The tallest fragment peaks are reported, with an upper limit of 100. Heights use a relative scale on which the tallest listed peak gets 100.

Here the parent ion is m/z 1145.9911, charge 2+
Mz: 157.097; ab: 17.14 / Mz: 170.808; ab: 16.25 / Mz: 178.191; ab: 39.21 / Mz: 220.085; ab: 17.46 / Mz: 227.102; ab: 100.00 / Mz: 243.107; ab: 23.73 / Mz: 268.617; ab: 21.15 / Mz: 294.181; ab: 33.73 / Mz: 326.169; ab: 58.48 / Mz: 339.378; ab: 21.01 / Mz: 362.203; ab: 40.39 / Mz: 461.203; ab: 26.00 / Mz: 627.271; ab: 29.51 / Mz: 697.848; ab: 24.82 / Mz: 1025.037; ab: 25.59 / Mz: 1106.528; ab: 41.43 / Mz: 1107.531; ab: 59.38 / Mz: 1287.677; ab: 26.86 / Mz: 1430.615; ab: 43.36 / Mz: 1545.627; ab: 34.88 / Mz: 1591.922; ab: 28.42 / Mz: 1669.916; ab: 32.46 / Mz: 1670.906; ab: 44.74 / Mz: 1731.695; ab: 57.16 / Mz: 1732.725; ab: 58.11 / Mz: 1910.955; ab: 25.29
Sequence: FSPEVWDETC[+57.0215]NC[+57.0215]MLDIFK
How sure: 90%
Precursor error: -3.0 ppm; Source protein: Brefeldin A-inhibited guanine nucleotide-exchange protein 2 (ARFGEF2, Q9Y6D5); Organism: Homo sapiens
Interpreted peaks: 294.181 (y2), 1430.615 (y11), 1545.627 (y12), 1731.695 (y13), 461.203 (b4), 326.169 (int PEV)

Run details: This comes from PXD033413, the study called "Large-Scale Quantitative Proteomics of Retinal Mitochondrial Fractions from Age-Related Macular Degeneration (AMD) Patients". The sample under study is from Homo sapiens. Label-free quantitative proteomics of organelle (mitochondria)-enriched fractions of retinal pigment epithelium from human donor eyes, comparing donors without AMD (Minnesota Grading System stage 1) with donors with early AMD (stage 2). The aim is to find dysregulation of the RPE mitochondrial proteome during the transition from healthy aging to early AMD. Sample details: material: retinal pigment epithelium, organelle-enriched fraction; clinical group: early AMD (Minnesota Grading System stage 2). Digest: trypsin. Mass spectrometer used: Orbitrap Fusion Lumos.